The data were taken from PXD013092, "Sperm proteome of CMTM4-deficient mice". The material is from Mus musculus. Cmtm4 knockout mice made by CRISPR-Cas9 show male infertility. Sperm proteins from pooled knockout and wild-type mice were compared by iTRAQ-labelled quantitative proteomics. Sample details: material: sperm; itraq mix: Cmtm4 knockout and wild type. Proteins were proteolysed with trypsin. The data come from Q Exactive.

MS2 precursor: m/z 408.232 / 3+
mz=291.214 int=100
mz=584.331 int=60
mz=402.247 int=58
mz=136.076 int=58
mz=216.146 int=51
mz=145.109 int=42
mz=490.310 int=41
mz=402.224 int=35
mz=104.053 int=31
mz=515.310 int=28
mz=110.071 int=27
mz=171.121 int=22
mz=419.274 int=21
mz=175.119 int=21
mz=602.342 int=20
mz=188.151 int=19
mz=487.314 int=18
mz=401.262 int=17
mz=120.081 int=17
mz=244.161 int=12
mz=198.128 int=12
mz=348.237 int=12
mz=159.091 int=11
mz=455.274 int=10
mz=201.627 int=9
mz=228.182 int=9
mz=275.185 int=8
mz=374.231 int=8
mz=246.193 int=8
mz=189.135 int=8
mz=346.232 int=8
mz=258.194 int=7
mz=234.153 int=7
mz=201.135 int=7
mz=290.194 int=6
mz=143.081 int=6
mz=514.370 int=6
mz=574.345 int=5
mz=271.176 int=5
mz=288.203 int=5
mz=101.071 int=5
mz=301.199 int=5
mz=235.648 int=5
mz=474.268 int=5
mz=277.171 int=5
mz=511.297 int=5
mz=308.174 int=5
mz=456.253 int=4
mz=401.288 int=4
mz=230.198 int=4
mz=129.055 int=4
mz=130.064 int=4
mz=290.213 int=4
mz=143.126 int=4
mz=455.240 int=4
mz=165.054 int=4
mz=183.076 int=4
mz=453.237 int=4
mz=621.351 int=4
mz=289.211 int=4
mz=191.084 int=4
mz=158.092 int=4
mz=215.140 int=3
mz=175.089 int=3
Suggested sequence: (+144.10)-AWLSMAQK(+144.10)
Confidence: firm, 99%
Other contenders: n/a
Elemental formula: C50[13C]6H91N13[15N]2O13S
Calculated mass: 1221.6783 Da
Intensity explained: 61%
Bonds covered: 7 of 7
Precursor neutral mass: 1221.674 Da
Order not shown by the fragments: none
Fragment annotation: 291.214 [y_1], 419.274 [y_2], 490.310 [y_3], 621.351 [y_4], 216.146 [b_1], 402.224 [b_2], 515.310 [b_3], 602.342 [b_4], 401.262 [y_2-H2O], 402.247 [y_2-NH3], 201.627 [y_2-NH3 2+], 584.331 [b_4-H2O], 188.151 [a_1], 374.231 [a_2], 487.314 [a_3], 574.345 [a_4], 101.071 [Imm-Q], 104.053 [Imm-M], 159.091 [Imm-W], 145.109 [tag ion]